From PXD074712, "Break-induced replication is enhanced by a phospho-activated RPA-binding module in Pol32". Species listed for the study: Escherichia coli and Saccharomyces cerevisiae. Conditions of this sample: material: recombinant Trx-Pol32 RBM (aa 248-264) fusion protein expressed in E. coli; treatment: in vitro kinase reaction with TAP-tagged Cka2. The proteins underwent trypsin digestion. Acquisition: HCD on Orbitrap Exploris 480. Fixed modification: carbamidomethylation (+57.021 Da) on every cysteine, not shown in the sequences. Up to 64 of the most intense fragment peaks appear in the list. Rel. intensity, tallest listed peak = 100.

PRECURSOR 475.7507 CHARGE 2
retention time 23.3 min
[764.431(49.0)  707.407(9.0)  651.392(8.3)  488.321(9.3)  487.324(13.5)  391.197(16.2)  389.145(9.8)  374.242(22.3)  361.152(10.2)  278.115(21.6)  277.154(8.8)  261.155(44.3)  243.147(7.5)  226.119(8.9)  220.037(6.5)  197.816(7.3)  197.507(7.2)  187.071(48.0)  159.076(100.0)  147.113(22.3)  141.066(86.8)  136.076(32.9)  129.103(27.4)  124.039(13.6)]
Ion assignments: 147.113 y1+ +K, 261.155 y2+ +N, 374.242 y3+ +L, 487.324 y4+ +L, 707.407 y6+ +GY, 764.431 y7+ +G, 187.071 b2+ +GE, 129.103 y1-H2O+, 243.147 y2-H2O+, 159.076 a2+, 277.154 int YL, 278.115 int GGY, 391.197 int GGYL, 136.076 Y immonium
Suggested sequence: GEGGYLLNK - almost certain
Chemical formula: C42H67N11O14
Mass error: -0.1 ppm
Bond coverage: 6 of 8
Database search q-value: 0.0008
Species: Escherichia coli
Measured neutral mass: 949.487 Da
Order not fixed by the main ion series: G1-E2, G4-Y5